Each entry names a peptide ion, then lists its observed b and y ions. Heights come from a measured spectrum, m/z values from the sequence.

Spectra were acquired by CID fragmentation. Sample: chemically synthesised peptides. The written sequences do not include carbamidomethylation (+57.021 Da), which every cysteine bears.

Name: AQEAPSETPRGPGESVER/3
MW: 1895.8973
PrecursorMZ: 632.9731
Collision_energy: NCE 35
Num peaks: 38
200.1030 7 b2+
202.1186 1 y3++
304.1616 1 y2+
310.1559 1 y5++
329.1456 6 b3+
387.1931 1 y7++
400.1827 9 b4+
403.2299 1 y3+
415.7038 1 y8++
490.2620 1 y4+
493.7543 1 y9++
497.2354 1 b5+
534.2595 1 b10++
542.2807 3 y10++
562.7702 1 b11++
584.2675 1 b6+
592.8046 4 y11++
611.2966 1 b12++
639.8073 1 b13++
657.3259 1 y12++
676.3260 1 y6+
700.8419 2 y13++
704.3286 1 b14++
713.3101 1 b7+
747.8446 1 b15++
749.3682 81 y14++
773.3788 1 y7+
784.8868 35 y15++
797.3788 1 b16++
814.3577 1 b8+
830.4003 1 y8+
849.4081 100 y16++
911.4105 1 b9+
913.4374 1 y17++
986.5014 1 y9+
1067.5116 1 b10+
1124.5331 1 b11+
1184.6018 1 y11+

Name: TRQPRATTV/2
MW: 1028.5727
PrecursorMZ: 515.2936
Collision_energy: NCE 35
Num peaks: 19
219.1339 16 y2+
242.1373 6 b4++
258.1561 53 b2+
274.1635 1 y5++
320.1816 45 y3+
320.1879 45 b5++
322.6899 1 y6++
386.2146 34 b3+
391.2187 2 y4+
406.2303 15 b7++
456.7541 61 b8++
464.7698 45 y8++
483.2674 3 b4+
547.3198 6 y5+
639.3685 3 b5+
644.3726 96 y6+
710.4056 1 b6+
772.4312 100 y7+
912.5010 1 b8+

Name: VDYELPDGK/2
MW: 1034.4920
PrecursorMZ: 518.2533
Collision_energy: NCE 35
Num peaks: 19
147.1128 1 y1+
204.1343 7 y2+
208.6106 1 y4++
215.1026 30 b2+
265.1526 1 y5++
319.1612 2 y3+
378.1660 11 b3+
411.2056 30 y7++
416.2140 62 y4+
468.7191 1 y8++
507.2086 19 b4+
529.2980 37 y5+
620.2926 33 b5+
658.3406 30 y6+
717.3454 2 b6+
821.4039 100 y7+
832.3723 6 b7+
889.3938 1 b8+
936.4309 13 y8+

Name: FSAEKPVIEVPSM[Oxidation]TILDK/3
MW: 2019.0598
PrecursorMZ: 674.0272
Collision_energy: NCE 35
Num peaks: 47
235.1077 2 b2+
262.1397 2 y2+
282.1448 1 b5++
295.1814 1 y5++
306.1448 1 b3+
368.6991 1 y6++
375.2238 4 y3+
380.2054 1 b7++
412.2151 1 y7++
435.1874 3 b4+
436.7475 2 b8++
460.7415 65 y8++
488.3079 3 y4+
501.2687 35 b9++
510.2757 26 y9++
550.8030 42 b10++
563.2824 5 b5+
574.7970 3 y10++
589.3555 7 y5+
599.3293 5 b11++
631.3391 4 y11++
642.8453 5 b12++
660.3351 4 b6+
680.8732 1 y12++
716.3630 1 b13++
729.3997 1 y13++
736.3909 2 y6+
759.4036 4 b7+
766.8869 4 b14++
793.4471 1 y14++
823.4230 9 y7+
823.4289 9 b15++
857.9684 3 y15++
872.4876 8 b8+
879.9709 9 b16++
893.4870 16 y16++
920.4758 100 y8+
937.0030 2 y17++
937.4844 6 b17++
1001.5302 31 b9+
1019.5442 6 y9+
1100.5986 29 b10+
1148.5868 1 y10+
1197.6514 1 b11+
1261.6708 1 y11+
1284.6835 1 b12+
1360.7393 1 y12+

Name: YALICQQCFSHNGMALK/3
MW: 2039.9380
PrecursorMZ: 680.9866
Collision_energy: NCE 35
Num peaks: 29
235.1077 9 b2+
260.1516 1 y5++
260.1969 1 y2+
317.1731 1 y6++
331.2340 1 y3+
348.1918 11 b3+
385.7025 1 y7++
429.2185 1 y8++
461.2758 4 b4+
462.2745 1 y4+
502.7527 1 y9++
519.2960 2 y5+
582.7681 4 y10++
621.3065 2 b5+
633.3389 2 y6+
646.7974 5 y11++
710.8267 7 y12++
749.3651 1 b6+
761.8319 2 b12++
770.3978 1 y7+
790.8420 100 y13++
857.4298 1 y8+
877.4236 2 b7+
891.3815 1 b15++
1004.4982 2 y9+
1037.4543 1 b8+
1164.5288 1 y10+
1184.5227 1 b9+
1292.5874 1 y11+

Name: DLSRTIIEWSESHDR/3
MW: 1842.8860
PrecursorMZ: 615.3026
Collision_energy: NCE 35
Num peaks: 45
175.1190 3 y1+
214.1060 4 y3++
229.1183 4 b2+
236.6293 1 b4++
257.6221 7 y4++
287.1532 1 b5++
290.1459 9 y2+
316.1503 3 b3+
322.1433 4 y5++
343.6952 4 b6++
365.6594 20 y6++
400.2372 4 b7++
427.2048 24 y3+
458.6990 37 y7++
464.7585 7 b8++
472.2514 6 b4+
514.2368 81 y4+
523.2203 13 y8++
557.7982 7 b9++
573.2991 8 b5+
579.7623 11 y9++
601.3142 13 b10++
636.3044 2 y10++
643.2794 54 y5+
665.8355 2 b11++
686.3832 40 b6+
686.8282 40 y11++
709.3515 2 b12++
730.3115 96 y6+
764.8788 6 y12++
777.8810 4 b13++
799.4672 59 b7+
808.3948 30 y13++
835.3945 42 b14++
864.9368 2 y14++
916.3907 42 y7+
928.5098 100 b8+
1045.4333 15 y8+
1114.5891 13 b9+
1158.5175 2 y9+
1201.6212 3 b10+
1271.6014 1 y10+
1330.6637 3 b11+
1372.6492 1 y11+
1417.6958 2 b12+

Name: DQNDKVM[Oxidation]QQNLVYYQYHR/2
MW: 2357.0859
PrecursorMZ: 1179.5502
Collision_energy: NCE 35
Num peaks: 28
358.1357 1 b3+
473.1627 4 b4+
475.2412 10 y3+
552.2429 1 b9++
601.2576 4 b5+
603.2997 17 y4+
609.2644 1 b10++
628.3146 1 y9++
692.3439 1 y10++
700.3260 20 b6+
715.3406 1 b12++
756.3731 1 y11++
766.3631 35 y5+
847.3615 4 b7+
878.4040 1 b14++
879.4250 1 y13++
929.4265 100 y6+
942.4332 1 b15++
943.4725 58 y14++
975.4200 5 b8+
1000.9860 9 y15++
1023.9649 2 b16++
1028.4949 35 y7+
1058.0074 13 y16++
1092.4944 3 b17++
1103.4786 5 b9+
1122.0367 60 y17++
1141.5789 18 y8+

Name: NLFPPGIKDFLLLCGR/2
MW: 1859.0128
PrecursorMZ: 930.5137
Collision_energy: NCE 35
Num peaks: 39
375.2027 5 b3+
392.1711 1 y3+
434.2580 1 b8++
472.2554 1 b4+
497.2629 2 y8++
505.2551 2 y4+
561.3104 1 y9++
565.3057 1 b10++
569.3082 1 b5+
618.3392 2 y5+
626.3297 8 b6+
646.3632 3 y11++
678.3897 1 b12++
694.8896 6 y12++
731.4233 1 y6+
734.9318 3 b13++
739.4138 1 b7+
743.4160 100 y13++
814.9471 1 b14++
816.9501 17 y14++
843.4578 1 b15++
867.5087 1 b8+
873.4922 1 y15++
878.4917 8 y7+
982.5356 3 b9+
993.5186 4 y8+
1121.6135 5 y9+
1129.6040 1 b10+
1234.6976 2 y10+
1242.6881 1 b11+
1291.7191 3 y11+
1355.7722 1 b12+
1388.7719 6 y12+
1468.8562 1 b13+
1485.8246 22 y13+
1628.8868 1 b14+
1632.8931 1 y14+
1685.9083 1 b15+
1745.9771 1 y15+

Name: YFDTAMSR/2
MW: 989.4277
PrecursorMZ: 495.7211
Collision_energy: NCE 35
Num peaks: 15
175.1190 1 y1+
262.1510 5 y2+
283.1418 48 y5++
311.1390 33 b2+
393.1915 15 y3+
414.1895 1 y7++
426.1660 12 b3+
464.2286 12 y4+
527.2136 7 b4+
565.2762 14 y5+
598.2507 9 b5+
680.3032 100 y6+
729.2913 4 b6+
816.3232 1 b7+
827.3716 5 y7+